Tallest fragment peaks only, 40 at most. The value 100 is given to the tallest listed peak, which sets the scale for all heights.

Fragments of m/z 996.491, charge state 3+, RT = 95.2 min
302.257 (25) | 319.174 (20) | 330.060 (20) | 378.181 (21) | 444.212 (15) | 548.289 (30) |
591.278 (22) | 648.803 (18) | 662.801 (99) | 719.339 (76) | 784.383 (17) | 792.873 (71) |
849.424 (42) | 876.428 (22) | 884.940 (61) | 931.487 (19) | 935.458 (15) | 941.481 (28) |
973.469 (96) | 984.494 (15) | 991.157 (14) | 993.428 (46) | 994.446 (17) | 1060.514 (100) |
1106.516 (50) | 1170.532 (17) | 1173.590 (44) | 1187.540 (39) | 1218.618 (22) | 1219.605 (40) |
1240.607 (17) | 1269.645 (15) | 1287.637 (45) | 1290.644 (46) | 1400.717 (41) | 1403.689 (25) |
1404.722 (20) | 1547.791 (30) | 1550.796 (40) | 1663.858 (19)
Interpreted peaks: y3 +C[+57.0215]AK 378.181; y5 +GI 548.289; y9 993.428; y10 +L 1106.516; y11 +L 1219.605; y12 +A 1290.644; y14 +FL 1550.796; y15 +I 1663.858; b10 1187.540; b11++ +H 662.801; b12++ +I 719.339; b13++ +F 792.873; b14++ +L 849.424; b15++ +A 884.940; b16++ +L 941.481; b15-NH3++ 876.428; b22-NH3++ 1240.607; LNDT internal 444.212
Interpretation: DLNHSYINTEHIFLALLNDTDGIC[+57.0215]AK, probability 0.90
Mods: carbamidomethylation on C24 | Theoretical neutral mass: 2986.4495 Da | Matched intensity: 54% | Protein: ATP-dependent Clp protease ATP-binding subunit clpA homolog (clpC, D1J7B8) | Location: 97-122 | Observed mass: 2986.451 Da

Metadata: The sample was obtained from Ectocarpus siliculosus. Recorded for this sample: strain: Ec32; material: histones from isolated nuclei; extract: acid-extracted histones, SDS-PAGE gel band, protease digest. Proteins were digested with trypsin. Recorded with HCD fragmentation (instrument: Q Exactive HF-X).